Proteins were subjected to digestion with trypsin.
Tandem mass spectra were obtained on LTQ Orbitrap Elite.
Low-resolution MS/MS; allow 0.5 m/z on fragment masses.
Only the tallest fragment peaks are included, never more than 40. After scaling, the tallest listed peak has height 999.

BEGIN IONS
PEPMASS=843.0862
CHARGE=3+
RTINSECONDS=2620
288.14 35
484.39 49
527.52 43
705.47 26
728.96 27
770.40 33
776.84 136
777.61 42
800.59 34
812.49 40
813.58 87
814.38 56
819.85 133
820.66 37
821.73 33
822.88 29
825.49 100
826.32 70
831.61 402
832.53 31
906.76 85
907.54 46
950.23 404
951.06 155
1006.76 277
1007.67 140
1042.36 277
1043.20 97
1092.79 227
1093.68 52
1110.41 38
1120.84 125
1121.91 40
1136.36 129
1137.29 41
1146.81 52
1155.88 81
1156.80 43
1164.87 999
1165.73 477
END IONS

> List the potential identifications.
AQGSTAISLC(cam)EQLDKLHEEELR
Estimated probability: 99%

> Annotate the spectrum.
y2 (288.14); y8 2+ (527.52); y11 2+ (705.47); y20 3+ (776.84); y21-H2O 3+ (813.58); y21 3+ (819.85); y14 2+ (906.76); y15 2+ (950.23); y16 2+ (1006.76); y17 2+ (1042.36); y18 2+ (1092.79); b20 2+ (1120.84); y19 2+ (1136.36); y20-H2O 2+ or y20-NH3 2+ (1155.88); y20 2+ (1164.87)

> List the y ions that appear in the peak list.
y2, y8, y11, y14, y15, y16, y17, y18, y19, y20 and y21.